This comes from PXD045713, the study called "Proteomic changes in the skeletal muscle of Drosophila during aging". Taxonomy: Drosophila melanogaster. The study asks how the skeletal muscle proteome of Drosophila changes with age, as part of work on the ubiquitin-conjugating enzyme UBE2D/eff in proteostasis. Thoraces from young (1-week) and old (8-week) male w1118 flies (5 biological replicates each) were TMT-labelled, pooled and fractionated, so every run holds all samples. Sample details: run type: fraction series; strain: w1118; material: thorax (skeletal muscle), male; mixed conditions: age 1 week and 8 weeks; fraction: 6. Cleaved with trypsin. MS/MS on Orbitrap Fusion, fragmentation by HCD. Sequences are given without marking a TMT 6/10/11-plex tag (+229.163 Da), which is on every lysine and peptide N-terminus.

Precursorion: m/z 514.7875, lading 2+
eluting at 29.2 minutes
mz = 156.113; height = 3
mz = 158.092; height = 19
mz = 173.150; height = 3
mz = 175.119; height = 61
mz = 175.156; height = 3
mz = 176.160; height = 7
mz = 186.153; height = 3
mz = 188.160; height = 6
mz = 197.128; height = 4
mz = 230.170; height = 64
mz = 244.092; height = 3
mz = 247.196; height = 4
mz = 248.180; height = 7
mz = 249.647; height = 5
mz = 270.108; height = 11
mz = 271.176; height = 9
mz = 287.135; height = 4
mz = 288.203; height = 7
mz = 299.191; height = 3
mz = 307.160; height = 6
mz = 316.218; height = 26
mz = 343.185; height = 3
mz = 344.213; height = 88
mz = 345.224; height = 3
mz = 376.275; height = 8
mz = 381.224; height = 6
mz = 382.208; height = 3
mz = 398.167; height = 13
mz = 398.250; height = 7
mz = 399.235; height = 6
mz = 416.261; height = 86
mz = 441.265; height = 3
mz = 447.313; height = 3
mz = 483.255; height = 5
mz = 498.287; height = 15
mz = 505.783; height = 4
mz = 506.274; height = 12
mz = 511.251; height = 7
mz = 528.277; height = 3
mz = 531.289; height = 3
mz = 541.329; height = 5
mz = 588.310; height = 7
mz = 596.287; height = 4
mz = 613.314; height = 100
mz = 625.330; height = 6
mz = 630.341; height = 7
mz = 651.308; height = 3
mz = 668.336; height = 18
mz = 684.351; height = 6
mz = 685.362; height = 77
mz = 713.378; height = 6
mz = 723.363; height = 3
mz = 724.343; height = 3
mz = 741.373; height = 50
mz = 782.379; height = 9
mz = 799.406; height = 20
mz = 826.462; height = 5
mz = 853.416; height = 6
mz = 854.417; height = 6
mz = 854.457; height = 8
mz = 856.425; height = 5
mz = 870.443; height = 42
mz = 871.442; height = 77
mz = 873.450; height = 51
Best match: NPGDQLR
Match probability: 0.99
Calculated monoisotopic mass: 1027.5613 Da; Intensity explained: 69%; Bonds covered: 6 of 6; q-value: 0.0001
Explained peaks: 158.092 (y1-NH3) | 175.119 (y1) | 230.170 (intact tag) | 244.092 (internal-DQ) | 270.108 (internal-PGD) | 271.176 (y2-NH3) | 288.203 (y2) | 316.218 (a1) | 343.185 (y6(2+)) | 344.213 (b1) | 398.167 (internal-PGDQ) | 398.250 (y3-H2O) | 399.235 (y3-NH3) | 416.261 (y3) | 441.265 (b2) | 498.287 (b3) | 505.783 (parent-H2O(2+)) | 506.274 (parent-NH3(2+)) | 511.251 (internal-PGDQL) | 531.289 (y4) | 588.310 (y5) | 596.287 (b4-NH3) | 613.314 (b4) | 668.336 (y6-NH3) | 685.362 (y6) | 713.378 (a5) | 723.363 (b5-H2O) | 724.343 (b5-NH3) | 741.373 (b5) | 826.462 (a6) | 854.457 (b6)